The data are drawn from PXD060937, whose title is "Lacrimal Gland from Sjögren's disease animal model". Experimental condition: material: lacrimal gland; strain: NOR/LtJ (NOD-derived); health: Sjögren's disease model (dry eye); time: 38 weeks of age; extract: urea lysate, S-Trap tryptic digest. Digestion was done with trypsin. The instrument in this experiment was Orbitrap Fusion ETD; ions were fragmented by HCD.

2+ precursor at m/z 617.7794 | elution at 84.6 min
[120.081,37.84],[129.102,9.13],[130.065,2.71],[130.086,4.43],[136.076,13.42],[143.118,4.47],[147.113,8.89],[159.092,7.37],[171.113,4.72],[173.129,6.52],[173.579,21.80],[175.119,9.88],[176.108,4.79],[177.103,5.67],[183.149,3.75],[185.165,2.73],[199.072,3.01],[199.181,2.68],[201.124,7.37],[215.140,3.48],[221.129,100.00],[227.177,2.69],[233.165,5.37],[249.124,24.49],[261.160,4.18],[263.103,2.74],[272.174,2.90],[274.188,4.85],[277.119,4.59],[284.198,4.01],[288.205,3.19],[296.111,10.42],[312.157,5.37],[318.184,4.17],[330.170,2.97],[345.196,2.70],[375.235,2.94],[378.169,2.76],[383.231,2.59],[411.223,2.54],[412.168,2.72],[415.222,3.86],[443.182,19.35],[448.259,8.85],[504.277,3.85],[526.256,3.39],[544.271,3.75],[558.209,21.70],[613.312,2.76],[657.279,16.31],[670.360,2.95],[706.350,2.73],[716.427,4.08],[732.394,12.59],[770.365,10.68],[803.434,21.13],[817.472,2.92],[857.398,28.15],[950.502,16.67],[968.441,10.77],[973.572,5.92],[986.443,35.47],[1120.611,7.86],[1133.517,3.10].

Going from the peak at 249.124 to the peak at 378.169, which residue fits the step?
The spacing comes out at 129.045. That corresponds to glutamate (E), residue mass 129.043.

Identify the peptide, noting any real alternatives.
TFESLVDFC[+45.9877]K, 99%

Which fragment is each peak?
mz,ion
120.08,imm F
129.10,y1-H2O
130.09,y1-NH3
147.11,y1
173.13,internal SL-CO
201.12,internal SL
221.13,a2
249.12,b2
263.10,internal DF
277.12,internal FE
296.11,y2
312.16,internal ESL-H2O
330.17,internal ESL
378.17,b3
415.22,internal SLVD
443.18,y3
558.21,y4
657.28,y5
770.37,y6
857.40,y7
986.44,y8
1133.52,y9

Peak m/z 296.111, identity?
mz=296.111; ion=y2; description=the last 2 residues (CK), charge 1+

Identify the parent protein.
Hydroxyacyl-coenzyme A dehydrogenase, mitochondrial (Hadh, Q61425), residues 193 to 202.

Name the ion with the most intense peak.
The peak at m/z 221.129 comes from a2, that is, the first 2 residues (TF), charge 1+, minus CO.

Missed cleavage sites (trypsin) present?
Missed sites: 0.